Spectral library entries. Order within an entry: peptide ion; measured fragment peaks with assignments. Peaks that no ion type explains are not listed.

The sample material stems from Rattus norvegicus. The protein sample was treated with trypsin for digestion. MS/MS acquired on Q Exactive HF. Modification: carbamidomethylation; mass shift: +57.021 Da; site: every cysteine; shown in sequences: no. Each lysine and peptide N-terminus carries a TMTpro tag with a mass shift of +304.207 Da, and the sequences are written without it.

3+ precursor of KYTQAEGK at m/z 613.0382
1837.099 1000 <parent>, 1386.788 45 <b7>, 1329.766 136 <b6>, 1301.773 43 <a6>, 1200.724 108 <b5>, 1129.686 165 <b4>, 1101.691 67 <a4>, 1100.592 174 <y7>,
1001.628 99 <b3>, 973.633 35 <a3>, 937.527 118 <y6>, 900.581 90 <b2>, 872.585 43 <a2>, 836.479 89 <y5>, 819.455 49 <y5-NH3>, 737.516 121 <b1>,
709.522 34 <a1>, 708.421 184 <y4>, 637.384 140 <y3>, 508.341 202 <y2>, 451.320 52 <y1>, 305.215 79 <intact tag>
Confidence: 0.99